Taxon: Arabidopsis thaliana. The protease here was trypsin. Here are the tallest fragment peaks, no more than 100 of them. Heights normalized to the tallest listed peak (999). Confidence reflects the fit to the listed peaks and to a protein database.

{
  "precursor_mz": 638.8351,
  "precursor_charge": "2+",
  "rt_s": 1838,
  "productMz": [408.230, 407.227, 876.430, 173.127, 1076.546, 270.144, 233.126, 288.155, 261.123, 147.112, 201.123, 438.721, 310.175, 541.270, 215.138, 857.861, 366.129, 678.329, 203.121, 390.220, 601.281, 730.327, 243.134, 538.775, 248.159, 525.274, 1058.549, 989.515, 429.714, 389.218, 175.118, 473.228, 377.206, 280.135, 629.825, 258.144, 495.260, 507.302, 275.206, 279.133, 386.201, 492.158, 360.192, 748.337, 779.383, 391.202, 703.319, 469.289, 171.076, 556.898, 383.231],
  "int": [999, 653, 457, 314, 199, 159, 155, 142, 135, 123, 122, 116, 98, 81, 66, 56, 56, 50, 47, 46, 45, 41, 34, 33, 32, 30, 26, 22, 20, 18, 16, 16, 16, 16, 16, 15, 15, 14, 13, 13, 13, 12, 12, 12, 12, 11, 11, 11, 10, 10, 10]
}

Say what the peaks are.
147.112 -> y1 +K, 541.270 -> y4 +HQE, 678.329 -> y5 +H, 779.383 -> y6 +T, 876.430 -> y7 +P, 438.721 -> y7^2, 989.515 -> y8 +L, 495.260 -> y8^2, 1076.546 -> y9 +S, 538.775 -> y9^2, 201.123 -> b2 +SI, 288.155 -> b3 +S, 258.144 -> y2-18, 386.201 -> y3-18, 429.714 -> y7-18^2, 270.144 -> b3-18, 383.231 -> b4-18, 173.127 -> a2, 629.825 -> precursor-18^2, 601.281 -> int PTHHQ, 730.327 -> int PTHHQE

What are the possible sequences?
SISLPTHHQEK
ID confidence: 99%
Alternative assignments: none in contention

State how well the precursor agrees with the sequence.
The calculated m/z equals 638.8359; accordingly, the error equals -1.2 ppm.

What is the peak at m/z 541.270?
m/z: 541.270 | Ion: y4 | Description: the last 4 residues (HQEK), charge 1+

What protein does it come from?
Similarity to transcription regulator (Q9FK48), residues 271 to 281 (shared; other genes: 5).